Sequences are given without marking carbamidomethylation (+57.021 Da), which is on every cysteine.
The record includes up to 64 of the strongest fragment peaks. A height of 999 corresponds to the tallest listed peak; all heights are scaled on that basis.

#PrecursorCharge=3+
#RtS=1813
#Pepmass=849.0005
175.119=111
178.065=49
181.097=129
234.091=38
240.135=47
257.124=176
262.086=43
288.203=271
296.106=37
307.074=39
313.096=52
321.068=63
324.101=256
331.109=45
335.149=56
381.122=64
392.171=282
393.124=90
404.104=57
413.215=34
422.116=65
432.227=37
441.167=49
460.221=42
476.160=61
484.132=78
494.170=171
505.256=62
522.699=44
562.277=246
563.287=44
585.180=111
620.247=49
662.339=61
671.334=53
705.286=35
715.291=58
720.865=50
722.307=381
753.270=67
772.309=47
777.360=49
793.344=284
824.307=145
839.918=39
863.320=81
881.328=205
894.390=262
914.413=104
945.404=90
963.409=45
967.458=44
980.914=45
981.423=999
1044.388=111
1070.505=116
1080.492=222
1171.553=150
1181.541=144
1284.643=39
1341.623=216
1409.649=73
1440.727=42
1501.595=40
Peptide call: YCCTPAAGYCCTVSTACGLGCR
ID confidence: 99%
Modifications: only the fixed ones | Chemical formula: C100H157N31O35S6 | Calculated monoisotopic mass: 2543.9783 Da | Precursor mass error: +0.6 ppm | Share of listed intensity explained: 65% | Bond coverage: 18 of 21 | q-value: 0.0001 | Species: Myxococcus xanthus | Residues the ladder does not order: Y1-C2, P5-A6
Fragment annotation:
175.119 → y1
335.149 → y2
392.171 → y3
505.256 → y4
562.277 → y5
722.307 → y6
793.344 → y7
894.390 → y8
981.423 → y9
1080.492 → y10
1181.541 → y11
1501.595 → y13
980.914 → y18++
324.101 → b2
484.132 → b3
585.180 → b4
753.270 → b6
824.307 → b7
881.328 → b8
1044.388 → b9
705.286 → y6-NH3
963.409 → y9-H2O
863.320 → b8-H2O
296.106 → a2
234.091 → int CT-CO
240.135 → int PAA
262.086 → int CT
321.068 → int CC
381.122 → int GYC
404.104 → int CCT-H2O
422.116 → int CCT
460.221 → int PAAGY
620.247 → int PAAGYC
Looks chimeric with: GAQVGLTGVHDAGMDLR (2+, m/z 848.93): b3 257.124, y2 288.203, b5 413.215, y7 777.360, y8 914.413, y10 1070.505, y11 1171.553, y12 1284.643, b15 1409.649, y14 1440.727

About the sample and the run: This one is from Myxococcus xanthus DK 1622. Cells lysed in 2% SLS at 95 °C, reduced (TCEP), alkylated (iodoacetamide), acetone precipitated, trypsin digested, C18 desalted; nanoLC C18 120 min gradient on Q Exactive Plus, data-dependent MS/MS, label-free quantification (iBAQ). Digestion enzyme: trypsin.